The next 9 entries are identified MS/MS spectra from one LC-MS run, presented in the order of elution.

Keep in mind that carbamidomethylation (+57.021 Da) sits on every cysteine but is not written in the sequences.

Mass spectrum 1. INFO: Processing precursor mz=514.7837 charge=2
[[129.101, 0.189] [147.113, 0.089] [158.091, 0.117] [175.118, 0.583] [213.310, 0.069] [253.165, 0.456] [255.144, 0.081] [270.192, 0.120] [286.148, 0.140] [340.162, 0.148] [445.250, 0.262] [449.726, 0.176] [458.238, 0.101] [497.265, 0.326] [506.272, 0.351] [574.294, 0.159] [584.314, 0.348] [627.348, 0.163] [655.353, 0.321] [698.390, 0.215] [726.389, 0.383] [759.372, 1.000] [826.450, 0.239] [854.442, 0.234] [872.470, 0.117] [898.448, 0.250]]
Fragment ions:
y1: 175.118
y4: 445.250
y5: 574.294
y7: 759.372
y8^2+: 458.238
b2: 270.192
b5: 584.314
b6: 655.353
b7: 726.389
b8: 854.442
y1-NH3: 158.091
y2-NH3: 286.148
y8-NH3: 898.448
y8-NH3^2+: 449.726
b2-NH3: 253.165
a7: 698.390
a8: 826.450
precursor-NH3^2+: 506.272
What it could be:
#1 LRGQEAAQR (confidence 99%)
Error: +0.5 ppm
Cleavages seen: 7 of 8
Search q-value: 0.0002
Source protein: Nuclear mitotic apparatus protein 1 (Numa1, E9Q7G0)
Protein's organism: Mus musculus

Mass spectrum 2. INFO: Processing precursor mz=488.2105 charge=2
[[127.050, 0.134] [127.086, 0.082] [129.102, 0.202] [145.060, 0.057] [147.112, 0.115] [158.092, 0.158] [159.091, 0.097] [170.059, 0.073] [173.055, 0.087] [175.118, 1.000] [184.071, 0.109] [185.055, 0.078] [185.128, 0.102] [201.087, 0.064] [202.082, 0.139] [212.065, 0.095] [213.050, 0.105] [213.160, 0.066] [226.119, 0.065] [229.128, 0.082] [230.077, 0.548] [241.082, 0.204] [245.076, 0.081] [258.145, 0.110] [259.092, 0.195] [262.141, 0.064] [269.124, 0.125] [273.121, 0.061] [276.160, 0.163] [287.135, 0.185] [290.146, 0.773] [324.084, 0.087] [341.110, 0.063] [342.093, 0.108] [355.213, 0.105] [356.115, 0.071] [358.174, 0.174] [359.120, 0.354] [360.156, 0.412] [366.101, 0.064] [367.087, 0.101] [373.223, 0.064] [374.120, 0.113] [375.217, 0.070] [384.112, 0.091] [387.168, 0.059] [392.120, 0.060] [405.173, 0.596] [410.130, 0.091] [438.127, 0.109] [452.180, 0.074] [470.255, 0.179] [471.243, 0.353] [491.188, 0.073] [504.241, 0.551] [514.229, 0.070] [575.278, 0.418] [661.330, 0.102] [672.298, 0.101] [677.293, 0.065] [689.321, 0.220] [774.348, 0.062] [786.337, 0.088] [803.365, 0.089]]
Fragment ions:
y1: 175.118
y2: 290.146
y3: 405.173
y4: 504.241
y5: 575.278
y6: 689.321
y7: 803.365
b2: 173.055
y1-NH3: 158.092
y2-NH3: 273.121
y6-NH3: 672.298
y7-NH3: 786.337
b4-NH3: 384.112
a2: 145.060
int DN-CO: 202.082
int DN: 230.077
What it could be:
#1 GDNNAVDDR (confidence 99%)
Error: +1.1 ppm
Cleavages seen: 7 of 8
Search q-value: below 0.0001
Source protein: Signal peptidase complex catalytic subunit SEC11A (Sec11a, Q9R0P6)
Protein's organism: Mus musculus

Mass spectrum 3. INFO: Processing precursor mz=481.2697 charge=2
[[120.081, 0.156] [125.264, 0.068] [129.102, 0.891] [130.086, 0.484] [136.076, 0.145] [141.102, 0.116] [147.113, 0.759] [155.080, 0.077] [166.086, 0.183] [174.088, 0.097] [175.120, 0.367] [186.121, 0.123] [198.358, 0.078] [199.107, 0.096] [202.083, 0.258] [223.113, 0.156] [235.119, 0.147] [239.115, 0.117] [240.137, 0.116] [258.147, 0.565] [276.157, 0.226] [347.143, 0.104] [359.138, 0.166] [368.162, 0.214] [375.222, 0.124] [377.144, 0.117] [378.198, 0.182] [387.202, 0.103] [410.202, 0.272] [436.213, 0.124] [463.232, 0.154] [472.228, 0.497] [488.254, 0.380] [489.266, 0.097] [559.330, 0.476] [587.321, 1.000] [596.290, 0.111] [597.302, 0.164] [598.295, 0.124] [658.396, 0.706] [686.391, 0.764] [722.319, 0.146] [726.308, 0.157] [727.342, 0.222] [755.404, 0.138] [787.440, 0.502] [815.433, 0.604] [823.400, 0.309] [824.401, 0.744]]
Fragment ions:
y1: 147.113
y2: 276.157
y3: 375.222
b3: 387.202
b4: 488.254
b5: 587.321
b6: 686.391
b7: 815.433
y1-H2O: 129.102
y1-NH3: 130.086
y2-H2O: 258.147
a6: 658.396
a7: 787.440
What it could be:
#1 RTETVVEK (confidence 98%)
Error: +0.9 ppm
Cleavages seen: 5 of 7
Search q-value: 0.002
Source protein: Plexin-B1 (Plxnb1, Q8CJH3)
Protein's organism: Mus musculus

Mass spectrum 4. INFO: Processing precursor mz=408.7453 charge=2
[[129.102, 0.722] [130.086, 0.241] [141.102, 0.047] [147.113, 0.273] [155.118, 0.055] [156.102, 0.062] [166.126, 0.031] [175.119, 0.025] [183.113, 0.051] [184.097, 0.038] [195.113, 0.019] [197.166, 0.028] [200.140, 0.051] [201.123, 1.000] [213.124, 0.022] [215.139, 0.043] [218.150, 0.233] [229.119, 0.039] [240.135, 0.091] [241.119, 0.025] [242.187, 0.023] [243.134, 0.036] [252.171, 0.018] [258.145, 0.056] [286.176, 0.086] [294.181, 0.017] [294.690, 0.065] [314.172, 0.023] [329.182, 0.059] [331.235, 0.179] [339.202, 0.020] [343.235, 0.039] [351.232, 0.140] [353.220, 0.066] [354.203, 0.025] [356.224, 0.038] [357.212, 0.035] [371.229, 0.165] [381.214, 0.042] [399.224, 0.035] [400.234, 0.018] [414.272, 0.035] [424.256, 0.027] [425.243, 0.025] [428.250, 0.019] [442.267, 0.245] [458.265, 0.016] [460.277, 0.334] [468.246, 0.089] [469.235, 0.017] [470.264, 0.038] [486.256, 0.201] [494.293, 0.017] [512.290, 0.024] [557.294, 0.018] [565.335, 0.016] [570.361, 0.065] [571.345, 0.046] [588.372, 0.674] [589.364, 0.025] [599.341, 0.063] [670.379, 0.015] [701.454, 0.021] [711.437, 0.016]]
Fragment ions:
y1: 147.113
y2: 218.150
y3: 331.235
y4: 460.277
y5: 588.372
y5^2+: 294.690
y6: 701.454
y6^2+: 351.232
b2: 229.119
b3: 357.212
b4: 486.256
b5: 599.341
b6: 670.379
y1-H2O: 129.102
y1-NH3: 130.086
y2-H2O: 200.140
y4-H2O: 442.267
y5-H2O: 570.361
y5-NH3: 571.345
y5-NH3^2+: 286.176
b3-H2O: 339.202
b4-H2O: 468.246
b4-NH3: 469.235
a2: 201.123
a4: 458.265
precursor-NH3^2+: 400.234
int EI-CO: 215.139
int KE-H2O: 240.135
int IK: 242.187
int EI: 243.134
int KE: 258.145
int EIA: 314.172
int IKE-H2O: 353.220
int IKE: 371.229
What it could be:
#1 DIKEIAK (confidence 98%)
Error: +1.0 ppm
Cleavages seen: 6 of 6
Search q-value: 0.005
Source protein: Adenosine kinase (Adk, P55264)
Protein's organism: Mus musculus

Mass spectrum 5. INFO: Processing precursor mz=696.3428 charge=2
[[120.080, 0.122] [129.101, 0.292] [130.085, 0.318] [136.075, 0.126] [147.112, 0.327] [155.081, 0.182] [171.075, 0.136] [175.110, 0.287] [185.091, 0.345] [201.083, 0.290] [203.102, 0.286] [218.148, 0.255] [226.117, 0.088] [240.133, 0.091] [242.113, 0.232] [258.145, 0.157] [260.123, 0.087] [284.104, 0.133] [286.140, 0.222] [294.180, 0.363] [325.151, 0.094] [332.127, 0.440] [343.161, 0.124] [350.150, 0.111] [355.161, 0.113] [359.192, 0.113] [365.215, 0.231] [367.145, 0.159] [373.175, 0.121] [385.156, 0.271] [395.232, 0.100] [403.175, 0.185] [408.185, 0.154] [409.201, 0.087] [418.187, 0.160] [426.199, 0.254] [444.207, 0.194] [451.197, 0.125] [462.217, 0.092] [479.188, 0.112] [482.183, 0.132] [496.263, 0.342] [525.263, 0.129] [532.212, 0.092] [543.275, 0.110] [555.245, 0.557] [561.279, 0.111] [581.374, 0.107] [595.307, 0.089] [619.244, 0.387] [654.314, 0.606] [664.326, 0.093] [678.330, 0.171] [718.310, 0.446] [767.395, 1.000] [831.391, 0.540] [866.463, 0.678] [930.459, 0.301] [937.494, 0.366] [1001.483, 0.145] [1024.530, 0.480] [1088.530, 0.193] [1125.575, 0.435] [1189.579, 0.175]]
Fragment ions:
y3: 482.183
y4: 619.244
y5: 718.310
y6: 831.391
y7: 930.459
y9: 1088.530
y10: 1189.579
b2: 203.102
b5: 462.217
y3-CH4SO: 418.187
y4-CH4SO: 555.245
y5-CH4SO: 654.314
y6-CH4SO: 767.395
y7-CH4SO: 866.463
y8-CH4SO: 937.494
y9-CH4SO: 1024.530
y10-CH4SO: 1125.575
b2-H2O: 185.091
b3-H2O: 286.140
b5-H2O: 444.207
b6-H2O: 543.275
int SAV-H2O: 240.133
int TSA-H2O: 242.113
int SAV: 258.145
int TSA: 260.123
int TSAV: 359.192
What it could be:
#1 TTTSAVIVHCM[Oxidation]R (confidence 99%)
Error: +1.0 ppm
Cleavages seen: 7 of 11
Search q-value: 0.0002
Source protein: Carboxylesterase 1F (Ces1f, Q91WU0)
Protein's organism: Mus musculus

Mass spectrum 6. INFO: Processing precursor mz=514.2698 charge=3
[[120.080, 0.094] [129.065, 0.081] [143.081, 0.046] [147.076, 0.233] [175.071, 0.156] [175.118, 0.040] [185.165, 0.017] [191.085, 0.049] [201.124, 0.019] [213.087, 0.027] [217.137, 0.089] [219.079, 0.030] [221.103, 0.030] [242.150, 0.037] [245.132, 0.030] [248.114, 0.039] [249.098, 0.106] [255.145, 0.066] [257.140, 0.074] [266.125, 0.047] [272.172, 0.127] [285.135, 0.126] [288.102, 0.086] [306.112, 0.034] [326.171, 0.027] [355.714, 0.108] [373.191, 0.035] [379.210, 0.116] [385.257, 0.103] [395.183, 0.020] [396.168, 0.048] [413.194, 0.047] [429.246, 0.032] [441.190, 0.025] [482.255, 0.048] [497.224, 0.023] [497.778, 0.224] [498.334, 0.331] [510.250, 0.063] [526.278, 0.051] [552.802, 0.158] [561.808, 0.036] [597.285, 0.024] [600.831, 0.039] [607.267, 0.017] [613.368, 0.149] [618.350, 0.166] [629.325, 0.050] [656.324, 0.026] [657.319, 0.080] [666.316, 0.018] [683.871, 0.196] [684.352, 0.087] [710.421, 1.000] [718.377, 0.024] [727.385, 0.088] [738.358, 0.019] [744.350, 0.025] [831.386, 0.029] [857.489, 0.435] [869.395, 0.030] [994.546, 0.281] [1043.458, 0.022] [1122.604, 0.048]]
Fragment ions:
y1: 175.118
y2: 272.172
y3: 385.257
y4: 498.334
y5: 613.368
y6: 710.421
y6^2+: 355.714
y7: 857.489
y7^2+: 429.246
y8: 994.546
y8^2+: 497.778
y9: 1122.604
y9^2+: 561.808
y10^2+: 618.350
y11^2+: 683.871
y12^2+: 727.385
b2: 175.071
b3: 306.112
b7: 831.386
b9: 1043.458
y2-NH3: 255.145
y9-H2O^2+: 552.802
y12-H2O^2+: 718.377
b3-H2O: 288.102
a2: 147.076
int SM-CO: 191.085
int PD: 213.087
int ML-CO: 217.137
int SM: 219.079
int LQ: 242.150
int ML: 245.132
int HF-CO: 257.140
int QH: 266.125
int HF: 285.135
int PDI: 326.171
int MLQ: 373.191
int LQH: 379.210
int QHF: 413.194
int MLQH: 510.250
int LQHF: 526.278
imm F: 120.080
What it could be:
#1 SSMLQHFPDILPR (confidence 99%)
Error: +0.5 ppm
Cleavages seen: 12 of 12
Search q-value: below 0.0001
Source protein: Alpha-tocopherol transfer protein (Ttpa, Q8BWP5)
Protein's organism: Mus musculus

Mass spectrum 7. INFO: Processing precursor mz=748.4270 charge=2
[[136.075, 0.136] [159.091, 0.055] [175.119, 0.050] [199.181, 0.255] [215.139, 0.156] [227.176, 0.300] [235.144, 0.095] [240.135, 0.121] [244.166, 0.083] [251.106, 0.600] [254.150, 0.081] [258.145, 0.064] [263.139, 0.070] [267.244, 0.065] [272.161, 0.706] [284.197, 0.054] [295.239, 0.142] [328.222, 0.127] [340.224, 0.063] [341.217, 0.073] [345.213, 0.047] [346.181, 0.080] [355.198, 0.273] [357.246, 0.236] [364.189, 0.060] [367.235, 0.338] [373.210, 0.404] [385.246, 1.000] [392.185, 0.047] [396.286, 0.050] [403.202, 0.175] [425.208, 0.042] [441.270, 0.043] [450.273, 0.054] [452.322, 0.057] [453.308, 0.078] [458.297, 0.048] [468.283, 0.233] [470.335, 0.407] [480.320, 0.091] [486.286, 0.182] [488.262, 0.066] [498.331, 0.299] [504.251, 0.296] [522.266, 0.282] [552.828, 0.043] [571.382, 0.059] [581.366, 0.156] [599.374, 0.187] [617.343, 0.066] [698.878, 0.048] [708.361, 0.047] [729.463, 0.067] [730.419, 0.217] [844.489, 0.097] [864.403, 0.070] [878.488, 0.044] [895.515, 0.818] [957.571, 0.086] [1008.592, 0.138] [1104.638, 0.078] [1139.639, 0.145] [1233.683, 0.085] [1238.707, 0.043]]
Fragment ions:
y1: 175.119
y7: 895.515
y8: 1008.592
y9: 1139.639
y10: 1238.707
b3: 258.145
y7-NH3: 878.488
b3-H2O: 240.135
imm Y: 136.075
What it could be:
#1 GTVVMIPIYPLHR (confidence 90%)
Error: +0.9 ppm
Cleavages seen: 5 of 12
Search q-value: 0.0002

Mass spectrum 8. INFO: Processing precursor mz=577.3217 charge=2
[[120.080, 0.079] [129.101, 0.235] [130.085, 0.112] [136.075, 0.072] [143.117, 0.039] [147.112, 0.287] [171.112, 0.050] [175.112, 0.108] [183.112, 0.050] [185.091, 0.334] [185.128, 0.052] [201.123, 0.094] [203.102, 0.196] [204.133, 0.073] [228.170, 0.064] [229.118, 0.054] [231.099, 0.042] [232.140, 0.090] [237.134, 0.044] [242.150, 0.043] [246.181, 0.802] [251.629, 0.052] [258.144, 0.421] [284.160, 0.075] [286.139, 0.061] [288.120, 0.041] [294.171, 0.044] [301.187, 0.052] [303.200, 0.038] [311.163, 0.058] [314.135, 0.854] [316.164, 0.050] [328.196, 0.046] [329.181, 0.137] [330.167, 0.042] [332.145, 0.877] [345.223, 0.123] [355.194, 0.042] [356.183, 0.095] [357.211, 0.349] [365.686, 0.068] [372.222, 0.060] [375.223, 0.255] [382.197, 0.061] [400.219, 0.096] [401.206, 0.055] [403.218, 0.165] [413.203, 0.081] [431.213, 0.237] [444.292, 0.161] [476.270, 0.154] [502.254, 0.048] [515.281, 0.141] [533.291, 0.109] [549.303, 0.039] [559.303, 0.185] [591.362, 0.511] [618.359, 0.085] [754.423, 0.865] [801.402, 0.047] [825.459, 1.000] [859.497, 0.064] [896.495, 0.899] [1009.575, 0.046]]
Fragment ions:
y2: 232.140
y3: 345.223
y4: 444.292
y5: 591.362
y6: 754.423
y7: 825.459
y8: 896.495
y9: 1009.575
b3: 258.144
b4: 329.181
b5: 400.219
y3-NH3: 328.196
a4: 301.187
a5: 372.222
int GLA: 242.150
imm F: 120.080
imm Y: 136.075
What it could be:
#1 SGLAAYFVLGR (confidence 99%)
Error: -0.3 ppm
Cleavages seen: 8 of 10
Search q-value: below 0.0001
Source protein: CKLF-like MARVEL transmembrane domain-containing protein 6 (Cmtm6, Q9CZ69)
Protein's organism: Mus musculus

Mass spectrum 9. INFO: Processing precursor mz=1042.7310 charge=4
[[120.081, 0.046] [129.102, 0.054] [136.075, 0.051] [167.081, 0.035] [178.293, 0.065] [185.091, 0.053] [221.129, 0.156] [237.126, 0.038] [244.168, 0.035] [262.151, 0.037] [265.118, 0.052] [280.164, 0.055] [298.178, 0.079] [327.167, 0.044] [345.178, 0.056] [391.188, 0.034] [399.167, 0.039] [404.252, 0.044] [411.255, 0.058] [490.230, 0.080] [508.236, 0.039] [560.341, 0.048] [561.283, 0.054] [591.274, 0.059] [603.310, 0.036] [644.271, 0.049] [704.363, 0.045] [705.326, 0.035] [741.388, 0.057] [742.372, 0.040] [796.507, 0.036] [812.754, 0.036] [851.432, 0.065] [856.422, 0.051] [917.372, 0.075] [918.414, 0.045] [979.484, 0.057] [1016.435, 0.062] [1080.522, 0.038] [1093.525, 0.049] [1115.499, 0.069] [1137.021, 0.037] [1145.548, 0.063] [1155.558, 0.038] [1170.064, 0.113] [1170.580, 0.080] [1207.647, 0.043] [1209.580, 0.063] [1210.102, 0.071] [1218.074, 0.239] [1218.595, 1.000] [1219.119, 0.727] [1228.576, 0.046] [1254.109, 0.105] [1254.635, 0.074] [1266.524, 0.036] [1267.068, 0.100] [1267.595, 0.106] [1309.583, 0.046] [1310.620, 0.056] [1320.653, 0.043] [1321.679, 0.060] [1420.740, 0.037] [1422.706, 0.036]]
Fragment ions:
y2: 262.151
y3: 391.188
y5: 591.274
y6: 704.363
y7: 851.432
y9: 979.484
y10: 1093.525
y12: 1309.583
y13: 1422.706
y22^2+: 1218.074
a2: 221.129
imm F: 120.081
imm Y: 136.075
What it could be:
#1 TFPSLLVACDVCLCPYTSHGHCGLLSENGAFLAEESR (confidence 90%)
Error: -0.2 ppm
Cleavages seen: 10 of 36
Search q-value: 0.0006
Source protein: Delta-aminolevulinic acid dehydratase (Alad, P10518)
Protein's organism: Mus musculus

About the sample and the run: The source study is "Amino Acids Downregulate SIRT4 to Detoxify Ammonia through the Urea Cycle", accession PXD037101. Sample species: Mus musculus. The study asks how amino acids regulate ammonia removal and shows that SIRT4 removes lysine carbamylation from ornithine transcarbamylase (OTC K307) to inactivate it. These two runs are carbamyl-lysine-enriched peptide analyses of mouse liver, used to screen for carbamylated proteins. Experimental condition: material: liver; extract: carbamyl-lysine peptide immunoenrichment. The digest was prepared with trypsin. Measured on Orbitrap Fusion Lumos (HCD).